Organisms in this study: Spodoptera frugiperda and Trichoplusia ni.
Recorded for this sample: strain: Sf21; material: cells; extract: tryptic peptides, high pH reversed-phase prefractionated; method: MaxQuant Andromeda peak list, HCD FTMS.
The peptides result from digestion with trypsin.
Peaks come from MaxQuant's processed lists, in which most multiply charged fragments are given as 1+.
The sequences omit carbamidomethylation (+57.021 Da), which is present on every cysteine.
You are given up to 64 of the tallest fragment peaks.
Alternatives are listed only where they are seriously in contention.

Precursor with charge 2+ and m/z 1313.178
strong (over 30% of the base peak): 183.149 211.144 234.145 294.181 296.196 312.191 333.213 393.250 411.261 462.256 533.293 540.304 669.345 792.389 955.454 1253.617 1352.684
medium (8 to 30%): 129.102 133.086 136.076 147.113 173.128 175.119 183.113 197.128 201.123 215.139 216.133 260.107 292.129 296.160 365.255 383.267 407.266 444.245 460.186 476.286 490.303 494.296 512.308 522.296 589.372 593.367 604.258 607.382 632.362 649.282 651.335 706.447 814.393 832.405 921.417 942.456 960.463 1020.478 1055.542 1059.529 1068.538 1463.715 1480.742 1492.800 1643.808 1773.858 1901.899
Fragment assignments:
m/z 129.102: y1-H2O
m/z 136.076: immonium Y
m/z 147.113: y1
m/z 173.128: a2
m/z 183.113: b2-H2O
m/z 183.149: int LP-CO
m/z 197.128: int TL-H2O
m/z 201.123: b2
m/z 211.144: int LP
m/z 215.139: int TL
m/z 216.133: y2-H2O
m/z 234.145: y2
m/z 260.107: int CV
m/z 292.129: int YQ
m/z 294.181: int TLP-H2O
m/z 296.196: b3-H2O
m/z 312.191: int TLP
m/z 333.213: y3
m/z 383.267: a4
m/z 393.250: b4-H2O
m/z 411.261: b4
m/z 444.245: y4-H2O
m/z 460.186: int CVAE
m/z 462.256: y4
m/z 533.293: y5
m/z 540.304: int PLTVE
m/z 607.382: b6-H2O
m/z 632.362: y6
m/z 669.345: int PLTVEE
m/z 706.447: b7-H2O
m/z 792.389: y7
m/z 955.454: y8
m/z 1068.538: y9
m/z 1253.617: y11
m/z 1352.684: y12
m/z 1463.715: y13-NH3
m/z 1480.742: y13
m/z 1643.808: y14
m/z 1901.899: y16
Top hit: VTLPLTVEEYQVGQLYCVAEVSK
Confidence in the match: 0.99
Modifications: only the fixed ones | Calculated monoisotopic mass: 2624.3408 Da | Explained intensity: 78% | Bond coverage: 16 of 22 | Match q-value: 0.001 | Species: Spodoptera frugiperda | Measured neutral mass: 2624.341 Da | Order not shown by the fragments: V1-T2, L3-P4, L5-V7, G13-Q14